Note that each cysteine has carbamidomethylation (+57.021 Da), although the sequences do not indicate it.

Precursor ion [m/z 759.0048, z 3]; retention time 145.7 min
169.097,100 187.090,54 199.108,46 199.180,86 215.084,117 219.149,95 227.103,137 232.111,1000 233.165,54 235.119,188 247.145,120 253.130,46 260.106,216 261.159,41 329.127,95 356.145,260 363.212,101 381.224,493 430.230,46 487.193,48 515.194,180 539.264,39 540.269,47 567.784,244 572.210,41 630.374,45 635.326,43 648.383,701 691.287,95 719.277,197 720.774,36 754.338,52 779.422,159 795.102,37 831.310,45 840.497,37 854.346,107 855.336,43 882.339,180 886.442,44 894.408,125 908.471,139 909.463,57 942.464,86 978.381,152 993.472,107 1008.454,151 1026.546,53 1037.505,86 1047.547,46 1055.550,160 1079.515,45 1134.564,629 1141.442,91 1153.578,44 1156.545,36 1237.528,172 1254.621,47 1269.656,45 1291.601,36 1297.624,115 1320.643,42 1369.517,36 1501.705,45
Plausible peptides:
1. CVPACGEGFYPEEMPGLPHK [99%]
Formula: C100H147N25O30S3 | Error: +0.8 ppm | Share of listed intensity explained: 66% | Bond coverage: 10 of 19 | Organism: Homo sapiens | Observed mass: 2273.993 Da | Residues the ladder does not order: C1-V2, P3-E7, P15-L17, P18-K20
Fragment assignments: 381.224: y3 +PHK | 648.383: y6 +PGL | 779.422: y7 +M | 908.471: y8 +E | 1037.505: y9 +E | 1134.564: y10 +P | 567.784: y10++ | 1297.624: y11 +Y | 1501.705: y13 +GF | 1008.454: y18++ | 260.106: b2 +CV | 831.310: b8 | 978.381: b9 +F | 1141.442: b10 +Y | 363.212: y3-H2O | 232.111: a2 | 169.097: internal PA | 199.108: internal PE-CO | 227.103: internal PE | 235.119: internal PH | 329.127: internal PAC | 356.145: internal PEE | 515.194: internal PACGE | 572.210: internal PACGEG

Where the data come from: Sample: Homo sapiens. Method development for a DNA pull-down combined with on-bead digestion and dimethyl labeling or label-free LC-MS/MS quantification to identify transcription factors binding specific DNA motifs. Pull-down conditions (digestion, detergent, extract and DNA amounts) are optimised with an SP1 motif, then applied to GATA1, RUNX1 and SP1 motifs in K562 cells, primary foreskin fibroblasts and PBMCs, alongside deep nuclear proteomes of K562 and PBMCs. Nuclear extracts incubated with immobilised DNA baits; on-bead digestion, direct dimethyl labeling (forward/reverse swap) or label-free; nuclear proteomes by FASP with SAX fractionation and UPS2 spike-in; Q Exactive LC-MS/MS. Sample details: material: peripheral blood mononuclear cell nuclear extract; treatment: none (nuclear proteome); extract: nuclear extract, FASP digest; method: label-free, SAX fractionation; fraction: SAX pH 5. Proteins were subjected to digestion with trypsin. Fragmentation used: HCD.